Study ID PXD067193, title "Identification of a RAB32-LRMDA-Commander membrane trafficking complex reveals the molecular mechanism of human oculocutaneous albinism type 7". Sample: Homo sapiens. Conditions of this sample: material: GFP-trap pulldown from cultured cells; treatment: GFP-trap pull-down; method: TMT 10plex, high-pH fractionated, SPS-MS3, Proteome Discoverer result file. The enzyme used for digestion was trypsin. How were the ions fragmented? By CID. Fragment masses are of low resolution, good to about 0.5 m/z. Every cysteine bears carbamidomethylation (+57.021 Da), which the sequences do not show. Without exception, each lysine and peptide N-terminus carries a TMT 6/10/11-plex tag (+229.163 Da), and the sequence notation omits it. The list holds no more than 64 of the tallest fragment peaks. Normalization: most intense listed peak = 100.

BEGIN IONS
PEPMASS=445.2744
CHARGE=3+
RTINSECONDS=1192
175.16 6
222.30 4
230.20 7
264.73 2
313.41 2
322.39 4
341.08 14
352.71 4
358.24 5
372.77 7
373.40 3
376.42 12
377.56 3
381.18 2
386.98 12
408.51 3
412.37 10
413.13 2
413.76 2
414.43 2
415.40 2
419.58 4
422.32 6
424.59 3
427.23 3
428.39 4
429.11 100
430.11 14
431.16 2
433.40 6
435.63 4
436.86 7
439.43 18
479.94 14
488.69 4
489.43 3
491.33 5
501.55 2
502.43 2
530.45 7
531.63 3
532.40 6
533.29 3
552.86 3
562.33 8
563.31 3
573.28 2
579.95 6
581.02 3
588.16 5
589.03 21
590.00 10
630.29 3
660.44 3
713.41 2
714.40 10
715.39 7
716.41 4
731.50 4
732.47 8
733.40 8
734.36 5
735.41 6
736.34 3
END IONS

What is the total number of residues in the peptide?
Residue count: 8.

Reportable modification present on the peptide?
Modifications to report: none.

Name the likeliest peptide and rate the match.
QTDGILTK, probability 0.90

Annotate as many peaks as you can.
376.42 -> y1 | 377.56 -> y1 13C | 429.11 -> b6++ | 439.43 -> precursor-H2O+++ | 479.94 -> b7++ or y7-H2O++

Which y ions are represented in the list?
y1.

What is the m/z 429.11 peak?
mz=429.11; ion=b6++; description=the first 6 residues (QTDGIL), charge 2+

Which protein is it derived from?
Phosphatidylinositol-3,5-bisphosphate 3-phosphatase MTMR6 (MTMR6, Q9Y217), residues 544 to 551.

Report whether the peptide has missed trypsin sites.
There are none.